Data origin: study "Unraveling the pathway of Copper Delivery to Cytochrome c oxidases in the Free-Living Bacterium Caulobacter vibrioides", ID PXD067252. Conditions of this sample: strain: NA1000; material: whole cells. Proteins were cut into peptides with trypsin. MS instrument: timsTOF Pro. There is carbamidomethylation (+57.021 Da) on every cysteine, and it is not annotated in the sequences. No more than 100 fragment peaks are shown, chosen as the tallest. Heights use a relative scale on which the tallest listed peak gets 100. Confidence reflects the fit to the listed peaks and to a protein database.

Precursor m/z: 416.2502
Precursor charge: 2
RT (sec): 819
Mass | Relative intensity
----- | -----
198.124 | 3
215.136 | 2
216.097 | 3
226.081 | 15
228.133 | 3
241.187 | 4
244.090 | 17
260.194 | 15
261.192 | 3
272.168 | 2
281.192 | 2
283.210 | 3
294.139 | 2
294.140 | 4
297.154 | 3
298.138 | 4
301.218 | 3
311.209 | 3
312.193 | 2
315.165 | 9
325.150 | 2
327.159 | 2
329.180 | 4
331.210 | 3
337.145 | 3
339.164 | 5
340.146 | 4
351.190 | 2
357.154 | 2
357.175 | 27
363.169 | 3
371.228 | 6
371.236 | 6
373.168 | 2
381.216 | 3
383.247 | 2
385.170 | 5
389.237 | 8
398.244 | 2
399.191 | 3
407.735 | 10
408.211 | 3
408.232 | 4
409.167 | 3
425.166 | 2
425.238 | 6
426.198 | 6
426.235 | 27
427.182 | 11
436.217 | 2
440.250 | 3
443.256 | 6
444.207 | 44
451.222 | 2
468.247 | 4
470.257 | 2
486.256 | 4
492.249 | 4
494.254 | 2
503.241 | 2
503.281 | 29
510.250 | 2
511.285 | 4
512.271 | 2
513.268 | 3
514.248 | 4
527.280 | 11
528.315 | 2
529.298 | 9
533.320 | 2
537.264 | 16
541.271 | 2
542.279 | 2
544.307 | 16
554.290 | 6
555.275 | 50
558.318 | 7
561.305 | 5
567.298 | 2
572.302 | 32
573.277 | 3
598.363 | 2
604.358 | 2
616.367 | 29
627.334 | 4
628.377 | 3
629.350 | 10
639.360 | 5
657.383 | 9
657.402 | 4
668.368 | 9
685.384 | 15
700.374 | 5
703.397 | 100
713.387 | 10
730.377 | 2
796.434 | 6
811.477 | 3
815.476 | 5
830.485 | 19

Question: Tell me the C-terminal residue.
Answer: Lysine (K).

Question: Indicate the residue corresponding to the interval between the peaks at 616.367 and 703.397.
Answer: Spacing 87.030 -> serine (S), residue mass 87.032.

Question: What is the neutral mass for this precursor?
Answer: Multiplying (m/z − 1.00728) by 2 gives a neutral mass of 830.486 Da.

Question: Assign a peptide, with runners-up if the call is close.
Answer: KSLNEIK
Estimated probability: 0.99

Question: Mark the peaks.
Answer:
198.124 → b2-H2O
216.097 → int(NE-CO)
226.081 → int(NE-H2O)
228.133 → int(LN)
244.090 → int(NE)
260.194 → y2
297.154 → int(SLN-H2O)
301.218 → a3
311.209 → b3-H2O
312.193 → b3-NH3
315.165 → int(SLN)
339.164 → int(LNE-H2O)
357.175 → int(LNE)
371.228 → y3-H2O
389.237 → y3
407.735 → precursor-NH3^2+
426.235 → b4-NH3
443.256 → b4
444.207 → int(SLNE)
470.257 → int(LNEI)
486.256 → y4-NH3
503.281 → y4
544.307 → a5
554.290 → b5-H2O
555.275 → b5-NH3
572.302 → b5
616.367 → y5
668.368 → b6-NH3
685.384 → b6
703.397 → y6

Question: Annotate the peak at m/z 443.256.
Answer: m/z 443.256 is b4: the first 4 residues (KSLN), charge 1+.

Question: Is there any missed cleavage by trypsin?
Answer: The count is 1, after K1.

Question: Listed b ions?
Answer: b4, b5 and b6.